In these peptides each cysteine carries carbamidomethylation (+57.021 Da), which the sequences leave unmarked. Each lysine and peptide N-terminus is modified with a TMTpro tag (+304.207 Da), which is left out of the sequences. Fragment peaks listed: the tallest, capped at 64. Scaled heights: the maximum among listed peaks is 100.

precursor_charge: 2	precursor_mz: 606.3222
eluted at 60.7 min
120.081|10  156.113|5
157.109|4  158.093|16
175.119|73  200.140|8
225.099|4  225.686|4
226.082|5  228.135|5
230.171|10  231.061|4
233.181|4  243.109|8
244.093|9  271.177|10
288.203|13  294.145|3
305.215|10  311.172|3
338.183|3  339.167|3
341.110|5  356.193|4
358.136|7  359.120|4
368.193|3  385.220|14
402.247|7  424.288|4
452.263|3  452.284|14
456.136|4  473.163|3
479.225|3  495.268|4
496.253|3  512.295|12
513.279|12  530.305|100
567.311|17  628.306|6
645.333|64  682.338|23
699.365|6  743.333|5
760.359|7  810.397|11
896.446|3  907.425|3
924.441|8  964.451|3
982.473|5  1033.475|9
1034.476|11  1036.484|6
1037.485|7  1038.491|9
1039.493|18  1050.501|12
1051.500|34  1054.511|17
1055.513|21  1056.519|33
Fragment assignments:
175.119: y1
288.203: y2
402.247: y3
530.305: y4
645.333: y5
760.359: y6
452.284: b1
567.311: b2
682.338: b3
810.397: b4
924.441: b5
157.109: y1-H2O
158.093: y1-NH3
271.177: y2-NH3
385.220: y3-NH3
512.295: y4-H2O
513.279: y4-NH3
628.306: y5-NH3
743.333: y6-NH3
424.288: a1
896.446: a5
200.140: internal NL-CO
228.135: internal NL
231.061: internal DD
243.109: internal QN
244.093: internal DQ
356.193: internal QNL
358.136: internal DQN
359.120: internal DDQ
473.163: internal DDQN
120.081: imm(F)
305.215: tag ion
Leading candidate: FDDQNLR
Match probability: 99%
Formula: C46[13C]7H83N13[15N]2O17
Error: +2.6 ppm
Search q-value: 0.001
Protein's organism: Rattus norvegicus

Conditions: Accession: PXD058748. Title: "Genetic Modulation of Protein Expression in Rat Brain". The sample under study is from Rattus norvegicus. The sample: material: whole brain. For digestion, trypsin was used. Acquired on Orbitrap Fusion with HCD.